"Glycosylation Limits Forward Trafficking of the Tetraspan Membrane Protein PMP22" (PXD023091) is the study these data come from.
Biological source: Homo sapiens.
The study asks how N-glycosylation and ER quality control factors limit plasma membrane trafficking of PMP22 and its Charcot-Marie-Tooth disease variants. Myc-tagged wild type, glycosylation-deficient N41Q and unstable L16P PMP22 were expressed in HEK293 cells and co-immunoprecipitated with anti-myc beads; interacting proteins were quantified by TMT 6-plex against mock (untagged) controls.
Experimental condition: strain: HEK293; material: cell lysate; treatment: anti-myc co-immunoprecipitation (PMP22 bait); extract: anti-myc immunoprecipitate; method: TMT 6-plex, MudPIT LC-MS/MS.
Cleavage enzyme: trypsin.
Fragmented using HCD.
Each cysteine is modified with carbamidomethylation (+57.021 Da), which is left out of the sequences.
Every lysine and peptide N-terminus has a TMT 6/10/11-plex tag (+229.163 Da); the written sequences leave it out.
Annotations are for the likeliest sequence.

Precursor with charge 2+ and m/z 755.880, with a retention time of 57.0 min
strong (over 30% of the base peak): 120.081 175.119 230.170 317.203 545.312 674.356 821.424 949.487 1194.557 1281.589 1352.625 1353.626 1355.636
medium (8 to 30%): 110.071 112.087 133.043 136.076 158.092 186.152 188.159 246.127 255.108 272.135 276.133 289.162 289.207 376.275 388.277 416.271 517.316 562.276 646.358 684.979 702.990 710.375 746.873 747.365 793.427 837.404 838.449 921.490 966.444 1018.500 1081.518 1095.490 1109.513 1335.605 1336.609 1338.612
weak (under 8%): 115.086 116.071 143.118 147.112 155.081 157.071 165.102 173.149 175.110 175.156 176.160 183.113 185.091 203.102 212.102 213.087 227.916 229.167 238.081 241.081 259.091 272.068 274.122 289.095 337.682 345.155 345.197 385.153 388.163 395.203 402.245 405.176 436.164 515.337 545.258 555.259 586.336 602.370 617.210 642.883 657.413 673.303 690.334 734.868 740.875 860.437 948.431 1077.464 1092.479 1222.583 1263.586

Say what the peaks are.
175.119	y1
289.162	y2
402.245	y3
562.276	y4
690.334	y5
837.404	y6
966.444	y7
1095.490	y8
1194.557	y9
317.203	b1
416.271	b2
545.312	b3
674.356	b4
821.424	b5
949.487	b6
1109.513	b7
158.092	y1-NH3
272.135	y2-NH3
673.303	y5-NH3
948.431	y7-H2O
1092.479	b7-NH3
289.207	a1
388.277	a2
517.316	a3
646.358	a4
793.427	a5
921.490	a6
1081.518	a7
746.873	precursor-H2O^2
747.365	precursor-NH3^2
241.081	EE-H2O internal
246.127	CL-CO internal
259.091	EE internal
274.122	CL internal
276.133	FQ internal
289.095	QC internal
388.163	CLN internal
405.176	EFQ internal
436.164	FQC internal
112.087	Imm-R-NH3
120.081	Imm-F
133.043	Imm-C(cam)
230.170	intact tag

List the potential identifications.
SVEEFQCLNR [0.99]

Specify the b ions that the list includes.
b1, b2, b3, b4, b5, b6 and b7.